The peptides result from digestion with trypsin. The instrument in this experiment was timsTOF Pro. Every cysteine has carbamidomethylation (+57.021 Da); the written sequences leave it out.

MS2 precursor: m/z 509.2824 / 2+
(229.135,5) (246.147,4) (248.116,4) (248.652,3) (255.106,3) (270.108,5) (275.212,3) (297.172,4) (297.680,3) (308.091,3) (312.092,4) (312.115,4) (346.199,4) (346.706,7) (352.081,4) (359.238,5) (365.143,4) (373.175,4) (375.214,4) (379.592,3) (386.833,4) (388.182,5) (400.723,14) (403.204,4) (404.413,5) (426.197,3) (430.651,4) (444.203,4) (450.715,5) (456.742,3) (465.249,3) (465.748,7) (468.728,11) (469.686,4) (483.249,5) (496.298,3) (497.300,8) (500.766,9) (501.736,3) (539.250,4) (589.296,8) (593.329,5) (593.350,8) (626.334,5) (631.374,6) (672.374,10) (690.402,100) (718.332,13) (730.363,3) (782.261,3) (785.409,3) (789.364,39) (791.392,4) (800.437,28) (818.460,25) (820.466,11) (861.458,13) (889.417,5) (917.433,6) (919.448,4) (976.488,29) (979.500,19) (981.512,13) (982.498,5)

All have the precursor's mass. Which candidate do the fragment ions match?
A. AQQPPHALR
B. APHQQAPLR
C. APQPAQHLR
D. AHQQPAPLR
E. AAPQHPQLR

Option: A; peptide: AQQPPHALR.

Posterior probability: 99%
Ions assigned:
* 690.402 = y6
* 818.460 = y7
* 500.766 = p-17^2
* 593.350 = y5
* 359.238 = y3
* 403.204 = internal PPHA
* 730.363 = b7
* 248.652 = y4^2
* 496.298 = y4
* 465.249 = y8-17^2